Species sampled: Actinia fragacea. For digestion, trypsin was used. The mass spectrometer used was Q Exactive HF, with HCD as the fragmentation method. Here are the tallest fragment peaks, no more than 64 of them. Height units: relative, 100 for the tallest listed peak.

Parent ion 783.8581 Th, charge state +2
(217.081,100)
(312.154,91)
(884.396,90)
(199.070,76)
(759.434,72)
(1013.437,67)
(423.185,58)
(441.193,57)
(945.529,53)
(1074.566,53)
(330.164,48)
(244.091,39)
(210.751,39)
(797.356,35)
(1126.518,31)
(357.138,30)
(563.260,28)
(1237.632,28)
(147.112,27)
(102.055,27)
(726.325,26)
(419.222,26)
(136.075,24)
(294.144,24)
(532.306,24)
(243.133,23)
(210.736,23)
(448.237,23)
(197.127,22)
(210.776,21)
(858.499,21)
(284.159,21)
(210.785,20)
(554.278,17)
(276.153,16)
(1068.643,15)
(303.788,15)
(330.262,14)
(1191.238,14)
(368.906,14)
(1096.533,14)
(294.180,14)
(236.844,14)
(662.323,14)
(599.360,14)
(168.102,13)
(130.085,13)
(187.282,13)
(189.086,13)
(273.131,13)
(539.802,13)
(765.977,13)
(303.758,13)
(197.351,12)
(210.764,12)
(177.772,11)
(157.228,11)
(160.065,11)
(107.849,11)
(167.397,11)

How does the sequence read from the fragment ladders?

Converting the precursor at m/z 783.8581 (2+) to neutral mass gives 1565.702 Da.

y fragments, read from the C-terminus, starting with one water and one proton (19.018):
y1 147.112: +128.094 = K
y2 276.153: +129.041 = E
y4 448.237: +172.084 = a gap that may be A + T (this step gives no order)
y5 563.260: +115.023 = D
y6 726.325: +163.065 = Y
y7 797.356: +71.031 = A
y8 884.396: +87.040 = S
y9 1013.437: +129.041 = E
y10 1126.518: +113.081 = L/I
From the final y ion to the full peptide (MH+): 440.19 = an unresolved gap

In the b series, reading runs from the N-terminus and begins at a proton (1.007):
b ion 312.154: +311.147 = an unresolved gap
b ion 441.193: +129.039 = E
b ion 554.278: +113.085 = L/I

So far the sequence reads {311.147}ELESAYD{172.084}EK, with masses in place of the unread parts. Any L could be I.

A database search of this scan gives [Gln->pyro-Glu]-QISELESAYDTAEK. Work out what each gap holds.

[Gln->pyro-Glu]-QIS weighs 311.148, for the gap of 311.147.
TA weighs 172.085, for the gap of 172.084.
Total: 1565.710 Da calculated, 1565.702 Da from the precursor.

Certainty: 99%
Ion assignments: 147.11 (y1); 276.15 (y2); 448.24 (y4); 563.26 (y5); 726.33 (y6); 797.36 (y7); 884.40 (y8); 1013.44 (y9); 1126.52 (y10); 312.15 (b3); 441.19 (b4); 554.28 (b5); 130.09 (y1-NH3); 330.16 (y3-NH3); 294.14 (b3-H2O); 423.19 (b4-H2O); 197.13 (a2); 284.16 (a3); 243.13 (EL internal); 102.06 (immonium E); 136.08 (immonium Y)
Probably mixed in: DTLYESVGAVLQGSK (2+, m/z 783.90): 217.08 (b2); 419.22 (y4); 532.31 (y5); 759.43 (y8); 858.50 (y9); 945.53 (y10); 1074.57 (y11); 1237.63 (y12)